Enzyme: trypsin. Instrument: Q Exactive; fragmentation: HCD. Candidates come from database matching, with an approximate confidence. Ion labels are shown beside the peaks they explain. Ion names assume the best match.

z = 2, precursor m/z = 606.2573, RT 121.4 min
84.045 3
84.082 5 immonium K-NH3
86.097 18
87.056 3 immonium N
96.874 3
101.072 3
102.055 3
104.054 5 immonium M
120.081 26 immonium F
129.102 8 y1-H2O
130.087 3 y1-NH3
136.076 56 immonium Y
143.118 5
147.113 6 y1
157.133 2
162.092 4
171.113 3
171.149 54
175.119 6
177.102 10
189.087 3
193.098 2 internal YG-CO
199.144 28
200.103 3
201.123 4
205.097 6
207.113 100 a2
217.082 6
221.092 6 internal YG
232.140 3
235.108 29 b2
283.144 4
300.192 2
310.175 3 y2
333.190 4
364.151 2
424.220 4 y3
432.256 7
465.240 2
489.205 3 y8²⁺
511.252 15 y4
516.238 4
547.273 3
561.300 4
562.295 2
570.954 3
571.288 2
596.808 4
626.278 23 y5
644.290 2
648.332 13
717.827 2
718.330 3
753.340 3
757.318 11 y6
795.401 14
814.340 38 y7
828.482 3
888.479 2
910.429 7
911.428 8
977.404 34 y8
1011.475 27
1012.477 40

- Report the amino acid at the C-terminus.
  Lysine [K].

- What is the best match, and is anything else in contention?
  SFYGMN[Deamidated]SNYK 0.99

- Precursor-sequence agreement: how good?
  m/z calculated: 606.2555. Resulting error: +2.9 ppm.

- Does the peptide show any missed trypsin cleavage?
  Zero missed sites.